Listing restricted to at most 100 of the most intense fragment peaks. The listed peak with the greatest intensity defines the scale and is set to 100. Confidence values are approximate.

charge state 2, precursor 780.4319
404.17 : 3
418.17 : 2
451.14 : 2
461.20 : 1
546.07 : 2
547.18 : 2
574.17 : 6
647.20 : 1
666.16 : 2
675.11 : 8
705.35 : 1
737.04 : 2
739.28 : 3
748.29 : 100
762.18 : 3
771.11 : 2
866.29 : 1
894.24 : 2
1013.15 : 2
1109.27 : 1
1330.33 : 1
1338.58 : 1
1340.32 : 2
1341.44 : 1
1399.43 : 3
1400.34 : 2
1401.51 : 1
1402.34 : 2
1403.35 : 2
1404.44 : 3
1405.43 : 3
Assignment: [+304.2071]-LEM[+15.9949]EASQK[+304.2071]
Confidence: high
Calculated mass: 1558.8522 Da | Precursor error: -1.9 ppm | Matched intensity: 5% | Cleavages seen: 3 of 7 | Observed mass: 1558.849 Da | Residues the ladder does not order: E2-A5, S6-Q7
Identified fragments:
ion	m/z
y1	451.14
b1	418.17
p-H2O++	771.11
b5	894.24

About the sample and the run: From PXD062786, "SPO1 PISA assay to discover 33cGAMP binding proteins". The sample was sourced from Bacillus phage SPO1. Experimental condition: material: phage-infected cell lysate; extract: soluble protein after heat treatment (PISA); multiplexed conditions: buffer control, 3′3′-cGAMP 200 µM, 3′3′-cGG 200 µM; heat gradient 48–58 °C. The peptides result from digestion with trypsin. Measured on Orbitrap Eclipse (CID). Fragment tolerance: 0.5 m/z.